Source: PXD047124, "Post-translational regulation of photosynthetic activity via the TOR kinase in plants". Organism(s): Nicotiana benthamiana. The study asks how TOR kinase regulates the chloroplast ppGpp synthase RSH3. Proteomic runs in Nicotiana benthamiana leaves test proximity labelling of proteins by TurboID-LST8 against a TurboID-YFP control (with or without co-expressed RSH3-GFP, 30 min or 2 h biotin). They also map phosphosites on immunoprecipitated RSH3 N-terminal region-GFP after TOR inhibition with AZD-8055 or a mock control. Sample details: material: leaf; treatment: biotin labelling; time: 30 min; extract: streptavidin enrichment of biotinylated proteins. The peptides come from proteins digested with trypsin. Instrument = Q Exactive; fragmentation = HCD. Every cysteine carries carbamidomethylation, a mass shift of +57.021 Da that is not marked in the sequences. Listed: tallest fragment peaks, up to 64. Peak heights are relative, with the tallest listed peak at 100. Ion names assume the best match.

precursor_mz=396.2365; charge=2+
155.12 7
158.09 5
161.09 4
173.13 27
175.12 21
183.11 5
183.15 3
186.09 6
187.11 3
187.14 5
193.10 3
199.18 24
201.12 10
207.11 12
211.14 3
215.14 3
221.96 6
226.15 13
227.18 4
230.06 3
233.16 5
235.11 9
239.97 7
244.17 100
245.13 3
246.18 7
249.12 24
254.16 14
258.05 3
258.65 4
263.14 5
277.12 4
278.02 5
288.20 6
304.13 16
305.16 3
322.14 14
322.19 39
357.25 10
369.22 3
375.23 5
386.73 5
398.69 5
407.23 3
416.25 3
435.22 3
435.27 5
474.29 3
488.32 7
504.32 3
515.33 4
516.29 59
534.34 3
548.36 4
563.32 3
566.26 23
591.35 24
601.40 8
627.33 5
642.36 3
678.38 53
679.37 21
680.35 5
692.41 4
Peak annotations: y2+ +PK 244.17, y3+ +L 357.25, y4+ +F 504.32, y5+ +S 591.35, y6+ +S 678.38, b2+ +LS 201.12, b4+ +SF 435.22, y2-H2O+ 226.15, b2-H2O+ 183.11, a2+ 173.13, a4+ 407.23, internal-SSF-H2O 304.13, internal-SSF 322.14
Proposed peptides:
  LSSFLPK | high, 98%
Modified residues: none
Elemental formula: C38H62N8O10
Precursor mass error: -0.6 ppm
Backbone bonds with an ion: 5 of 6
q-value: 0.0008
Precursor neutral mass: 790.458 Da